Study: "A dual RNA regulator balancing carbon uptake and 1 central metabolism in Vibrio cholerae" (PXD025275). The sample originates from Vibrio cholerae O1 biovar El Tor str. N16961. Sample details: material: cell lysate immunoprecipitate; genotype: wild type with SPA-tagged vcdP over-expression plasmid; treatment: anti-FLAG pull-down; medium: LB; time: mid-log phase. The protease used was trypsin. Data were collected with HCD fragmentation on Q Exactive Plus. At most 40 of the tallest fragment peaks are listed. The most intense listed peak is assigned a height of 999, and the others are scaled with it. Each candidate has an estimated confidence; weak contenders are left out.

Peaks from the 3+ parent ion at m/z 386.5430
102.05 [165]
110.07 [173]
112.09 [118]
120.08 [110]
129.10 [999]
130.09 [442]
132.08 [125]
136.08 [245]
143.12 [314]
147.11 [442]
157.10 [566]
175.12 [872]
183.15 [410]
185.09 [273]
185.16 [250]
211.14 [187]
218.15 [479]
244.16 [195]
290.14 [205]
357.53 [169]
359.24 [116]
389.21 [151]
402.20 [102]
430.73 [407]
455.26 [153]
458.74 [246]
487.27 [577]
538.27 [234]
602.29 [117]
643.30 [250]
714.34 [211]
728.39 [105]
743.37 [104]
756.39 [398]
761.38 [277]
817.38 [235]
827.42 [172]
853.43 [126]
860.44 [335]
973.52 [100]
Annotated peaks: 102.05: imm E | 112.09: imm R-NH3 | 129.10: y(1)-H2O | 130.09: y(1)-NH3 | 147.11: y(1) | 157.10: a(2) | 185.09: b(2) | 218.15: y(2) | 357.53: y(9)^3 | 430.73: y(7)^2 | 487.27: y(8)^2 | 743.37: y(6)-H2O | 761.38: y(6) | 860.44: y(7) | 973.52: y(8)
Leading candidate: SPLVEREEAK [0.99]
Mods: none | Theoretical neutral mass: 1156.6088 Da | Precursor error: -1.4 ppm | Backbone bonds with an ion: 6 of 9 | From protein: DNA topoisomerase 4 subunit A (parC, Q9KPE0) | Observed mass: 1156.607 Da